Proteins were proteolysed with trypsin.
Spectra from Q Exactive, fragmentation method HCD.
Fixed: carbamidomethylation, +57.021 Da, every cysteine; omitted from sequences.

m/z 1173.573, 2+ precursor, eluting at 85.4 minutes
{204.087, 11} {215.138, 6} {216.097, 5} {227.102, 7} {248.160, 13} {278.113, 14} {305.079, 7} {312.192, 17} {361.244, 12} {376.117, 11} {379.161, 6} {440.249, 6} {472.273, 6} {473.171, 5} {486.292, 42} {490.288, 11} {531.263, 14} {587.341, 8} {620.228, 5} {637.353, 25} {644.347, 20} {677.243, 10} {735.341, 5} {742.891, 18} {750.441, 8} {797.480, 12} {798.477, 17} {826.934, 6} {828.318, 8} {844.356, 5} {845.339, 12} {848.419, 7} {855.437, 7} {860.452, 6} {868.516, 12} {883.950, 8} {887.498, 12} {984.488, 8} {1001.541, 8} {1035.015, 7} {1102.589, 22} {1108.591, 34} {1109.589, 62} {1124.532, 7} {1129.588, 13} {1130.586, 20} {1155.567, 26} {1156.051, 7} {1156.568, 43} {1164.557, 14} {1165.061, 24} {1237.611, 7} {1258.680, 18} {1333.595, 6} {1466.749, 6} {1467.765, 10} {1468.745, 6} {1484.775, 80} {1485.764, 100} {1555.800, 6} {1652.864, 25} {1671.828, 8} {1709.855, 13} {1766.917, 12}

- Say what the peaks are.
  internal LT: 215.138
internal NT: 216.097
internal PE: 227.102
y2: 248.160
b2: 278.113
y3: 361.244
b3: 379.161
y4-H2O: 472.273
y4: 490.288
b6-NH3: 620.228
y5: 637.353
y13++: 742.891
y6: 750.441
y15++: 826.934
b9-H2O: 844.356
b9-NH3: 845.339
y17++: 883.950
y7: 887.498
y19++: 984.488
y8: 1001.541
y20++: 1035.015
y9: 1102.589
prec-H2O++: 1164.557
prec-NH3++: 1165.061
y11: 1258.680
y13-H2O: 1466.749
y13-H2O 13C: 1467.765
y13: 1484.775
y14: 1555.800
y15: 1652.864
y17: 1766.917

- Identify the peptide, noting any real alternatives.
  YNTSNGGPAPEGVTNHIFELTK (secure)

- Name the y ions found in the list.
  y2, y3, y4, y5, y6, y7, y8, y9, y11, y13, y14, y15, y17, y19 and y20.

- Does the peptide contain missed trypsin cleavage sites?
  No, none.

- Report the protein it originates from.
  phosphoglucomutase (alpha-D-glucose-1,6-bisphosphate-dependent) (NEMVEDRAFT_v1g235307, A7SDH5), residues 130 to 151.

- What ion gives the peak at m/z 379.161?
  Identity of m/z 379.161: b3 - the first 3 residues (YNT), charge 1+.